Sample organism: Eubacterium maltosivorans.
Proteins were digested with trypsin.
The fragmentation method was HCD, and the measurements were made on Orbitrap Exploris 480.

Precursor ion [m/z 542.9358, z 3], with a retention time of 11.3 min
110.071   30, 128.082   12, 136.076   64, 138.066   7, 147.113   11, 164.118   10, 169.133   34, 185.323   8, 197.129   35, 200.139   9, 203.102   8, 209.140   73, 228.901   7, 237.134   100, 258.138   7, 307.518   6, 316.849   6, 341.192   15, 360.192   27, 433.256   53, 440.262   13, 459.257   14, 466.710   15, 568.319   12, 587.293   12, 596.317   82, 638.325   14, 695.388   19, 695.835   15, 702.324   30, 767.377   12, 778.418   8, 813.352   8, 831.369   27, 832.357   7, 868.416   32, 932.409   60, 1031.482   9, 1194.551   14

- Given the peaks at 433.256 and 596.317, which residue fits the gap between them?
  Peak-to-peak difference 163.061; matches tyrosine (Y), residue mass 163.063.

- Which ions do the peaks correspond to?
  147.113 is y1, 341.192 is y3, 440.262 is y4, 587.293 is y5, 702.324 is y6, 831.369 is y7, 932.409 is y8, 466.710 is y8²⁺, 1031.482 is y9, 1194.551 is y10, 695.835 is y12²⁺, 237.134 is b2, 433.256 is b4, 596.317 is b5, 695.388 is b6, 638.325 is y6-CH4SO, 813.352 is y7-H2O, 868.416 is y8-CH4SO, 778.418 is b7-H2O, 209.140 is a2, 169.133 is VP-CO internal, 197.129 is VP internal, 360.192 is PVY internal, 459.257 is VPVY internal, 110.071 is Imm-H, 136.076 is Imm-Y

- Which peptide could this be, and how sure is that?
  HVPVYVTEDM(ox)VGHK - 0.99